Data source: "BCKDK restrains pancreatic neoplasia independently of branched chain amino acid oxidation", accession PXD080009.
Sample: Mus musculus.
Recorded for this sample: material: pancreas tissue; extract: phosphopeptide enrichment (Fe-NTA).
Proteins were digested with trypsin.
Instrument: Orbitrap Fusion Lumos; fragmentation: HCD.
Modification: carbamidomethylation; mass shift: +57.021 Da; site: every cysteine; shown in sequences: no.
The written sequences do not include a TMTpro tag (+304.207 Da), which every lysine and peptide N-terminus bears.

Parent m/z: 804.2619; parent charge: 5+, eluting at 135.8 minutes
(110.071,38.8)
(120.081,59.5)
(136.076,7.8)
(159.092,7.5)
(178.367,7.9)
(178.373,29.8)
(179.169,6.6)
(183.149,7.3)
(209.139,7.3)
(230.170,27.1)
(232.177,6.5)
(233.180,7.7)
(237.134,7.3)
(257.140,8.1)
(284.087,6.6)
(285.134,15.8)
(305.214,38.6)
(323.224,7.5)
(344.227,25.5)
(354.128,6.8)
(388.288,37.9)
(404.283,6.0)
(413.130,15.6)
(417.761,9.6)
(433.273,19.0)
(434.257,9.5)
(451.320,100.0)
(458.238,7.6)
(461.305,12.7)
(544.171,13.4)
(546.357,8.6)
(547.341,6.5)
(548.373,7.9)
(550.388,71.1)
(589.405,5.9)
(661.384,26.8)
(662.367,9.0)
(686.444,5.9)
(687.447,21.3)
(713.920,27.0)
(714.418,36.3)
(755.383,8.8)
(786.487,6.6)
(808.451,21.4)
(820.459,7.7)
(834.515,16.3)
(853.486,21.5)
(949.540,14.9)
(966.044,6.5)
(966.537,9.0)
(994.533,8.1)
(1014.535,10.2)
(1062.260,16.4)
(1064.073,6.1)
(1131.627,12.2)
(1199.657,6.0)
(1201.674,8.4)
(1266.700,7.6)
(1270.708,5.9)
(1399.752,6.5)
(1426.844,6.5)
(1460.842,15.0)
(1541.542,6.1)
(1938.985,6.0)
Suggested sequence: QIDFWKPDSATQVKPLTTVDFHVK - 99%
Calculated monoisotopic mass: 4016.2881 Da | Error: -3.7 ppm | Backbone bonds with an ion: 12 of 23 | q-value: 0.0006 | Taxon: Mus musculus | Observed mass: 4016.273 Da
Peak identities: y1 451.320, y2 550.388, y3 687.447, y3²⁺ 344.227, y4 834.515, y4²⁺ 417.761, y5 949.540, y10 1460.842, b1 433.273, b2 546.357, b3 661.384, b4 808.451, b5 994.533, b6 1426.844, b6²⁺ 713.920, b14-NH3²⁺ 1270.708, a5 966.537, int(HV-CO) 209.139, int(HV) 237.134, int(FH-CO) 257.140, int(FH) 285.134, imm. H 110.071, imm. F 120.081, imm. W 159.092, whole tag 305.214, b6²⁺+i 714.418